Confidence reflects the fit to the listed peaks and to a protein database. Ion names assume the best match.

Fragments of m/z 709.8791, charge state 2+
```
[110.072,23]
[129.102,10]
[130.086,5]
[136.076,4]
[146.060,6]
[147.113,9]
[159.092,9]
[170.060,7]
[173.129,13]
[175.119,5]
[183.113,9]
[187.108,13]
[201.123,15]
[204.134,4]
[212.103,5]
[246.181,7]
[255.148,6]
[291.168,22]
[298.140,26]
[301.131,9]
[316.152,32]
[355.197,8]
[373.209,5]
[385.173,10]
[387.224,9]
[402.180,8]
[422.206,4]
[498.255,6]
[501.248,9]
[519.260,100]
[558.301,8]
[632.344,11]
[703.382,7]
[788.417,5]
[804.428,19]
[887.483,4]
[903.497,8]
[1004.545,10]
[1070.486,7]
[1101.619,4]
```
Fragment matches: 129.102 = y1-H2O; 130.086 = y1-NH3; 147.113 = y1; 173.129 = a2; 183.113 = b2-H2O; 187.108 = y2-NH3; 201.123 = b2; 204.134 = y2; 291.168 = y3; 298.140 = b3-H2O; 316.152 = b3; 373.209 = int(TVTA); 422.206 = y4; 498.255 = b5-H2O; 501.248 = y5-H2O; 519.260 = y5; 632.344 = y6; 703.382 = y7; 804.428 = y8; 903.497 = y9; 1004.545 = y10
Interpretation: LSDVTVTAIPMSGK
Confidence: confident, 99%
Mods: none
Elemental formula: C61H107N15O21S
Monoisotopic mass: 1417.7487 Da
Precursor error: -3.5 ppm
Backbone bonds with an ion: 12 of 13
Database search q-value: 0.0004
Precursor neutral mass: 1417.744 Da
Order not fixed by the main ion series: L1-S2

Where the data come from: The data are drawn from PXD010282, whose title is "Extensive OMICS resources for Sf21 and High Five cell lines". Species listed for the study: Spodoptera frugiperda and Trichoplusia ni. Conditions of this sample: strain: Sf21; material: cells; extract: tryptic peptides, high pH reversed-phase prefractionated; method: MaxQuant Andromeda peak list, HCD FTMS. The enzyme used for digestion was trypsin. Charge deconvolution was applied to those fragments whose charge was readable.